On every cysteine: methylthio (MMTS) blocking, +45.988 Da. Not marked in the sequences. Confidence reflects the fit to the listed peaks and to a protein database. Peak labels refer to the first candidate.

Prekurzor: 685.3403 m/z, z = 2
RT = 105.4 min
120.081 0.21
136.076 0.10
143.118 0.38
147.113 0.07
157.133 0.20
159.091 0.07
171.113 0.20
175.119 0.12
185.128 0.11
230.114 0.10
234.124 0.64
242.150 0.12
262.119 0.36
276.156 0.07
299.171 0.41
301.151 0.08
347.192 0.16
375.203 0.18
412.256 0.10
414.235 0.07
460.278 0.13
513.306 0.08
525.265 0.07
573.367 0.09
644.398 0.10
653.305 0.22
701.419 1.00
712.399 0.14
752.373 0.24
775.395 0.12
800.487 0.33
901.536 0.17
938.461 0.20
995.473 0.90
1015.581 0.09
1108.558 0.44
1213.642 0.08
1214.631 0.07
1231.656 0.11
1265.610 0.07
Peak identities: 175.119 is y1, 653.305 is y4, 752.373 is y5, 995.473 is y7, 1108.558 is y8, 262.119 is b2, 375.203 is b3, 234.124 is a2, 143.118 is int. IG-CO, 171.113 is int. IG, 120.081 is immonium F, 136.076 is immonium Y, 159.091 is immonium W
Proposed sequence: NFIGWVWYER
Confidence: firm, 99%
Mods: none | Calculated monoisotopic mass: 1368.6615 Da | Precursor error: +3.3 ppm | Bonds covered: 5 of 9 | Protein: Beta-glucuronidase (Gusb, P06760) | Order not shown by the fragments: N1-F2, G4-W5, W7-E9

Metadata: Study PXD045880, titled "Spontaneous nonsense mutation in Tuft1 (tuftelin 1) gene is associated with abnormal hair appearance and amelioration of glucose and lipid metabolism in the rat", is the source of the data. The sample originates from Rattus norvegicus. Digested with trypsin. The measurements used Orbitrap Exploris 480 as the mass spectrometer and HCD for fragmentation.